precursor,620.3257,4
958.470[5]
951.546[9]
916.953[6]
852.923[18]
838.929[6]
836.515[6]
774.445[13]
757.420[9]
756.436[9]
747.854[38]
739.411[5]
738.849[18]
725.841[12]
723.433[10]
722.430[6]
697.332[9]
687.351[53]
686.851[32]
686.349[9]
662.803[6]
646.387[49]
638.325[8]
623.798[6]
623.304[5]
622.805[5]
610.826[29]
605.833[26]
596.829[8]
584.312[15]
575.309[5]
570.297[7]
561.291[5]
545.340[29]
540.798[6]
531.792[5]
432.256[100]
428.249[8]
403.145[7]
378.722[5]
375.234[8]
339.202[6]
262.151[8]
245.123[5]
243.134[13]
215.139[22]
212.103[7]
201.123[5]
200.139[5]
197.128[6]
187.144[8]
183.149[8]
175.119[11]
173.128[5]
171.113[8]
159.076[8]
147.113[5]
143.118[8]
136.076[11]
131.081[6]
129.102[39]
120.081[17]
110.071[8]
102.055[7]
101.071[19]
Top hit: VAKESGYNM[Oxidation]IHFTPLQTLGLSR (99%)
Elemental formula: C110H176N30O33S
Mass error: +0.0 ppm
Share of listed intensity explained: 57%
Bonds covered: 12 of 21
Protein: Glycogen debranching enzyme (AGL, P35573)
Species: Homo sapiens
Stretches of unproven order: V1-A2, K3-E4, S5-H11, P14-L15
Annotated peaks: y1 at 175.119 | y2 at 262.151 | y3 at 375.234 | y4 at 432.256 | y5 at 545.340 | y6 at 646.387 | y7 at 774.445 | b2 at 171.113 | b4 at 428.249 | b11++ at 623.798 | b12++ at 697.332 | b13++ at 747.854 | b15++ at 852.923 | b16++ at 916.953 | y2-NH3 at 245.123 | y7-H2O at 756.436 | y7-NH3 at 757.420 | y7-H2O++ at 378.722 | b13-H2O++ at 738.849 | b17-H2O++ at 958.470 | a2 at 143.118 | int. LS-CO at 173.128 | int. TL-CO at 187.144 | int. TL-H2O at 197.128 | int. AK at 200.139 | int. LS at 201.123 | int. TL at 215.139 | int. PLQ at 339.202 | Q immonium at 101.071 | E immonium at 102.055 | H immonium at 110.071 | F immonium at 120.081 | Y immonium at 136.076

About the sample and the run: Sample organism: Homo sapiens. Experimental condition: material: right atrium biopsy; clinical group: mitral valve regurgitation; fraction: 6. The proteins had been digested by trypsin. These are HCD spectra acquired on Q Exactive.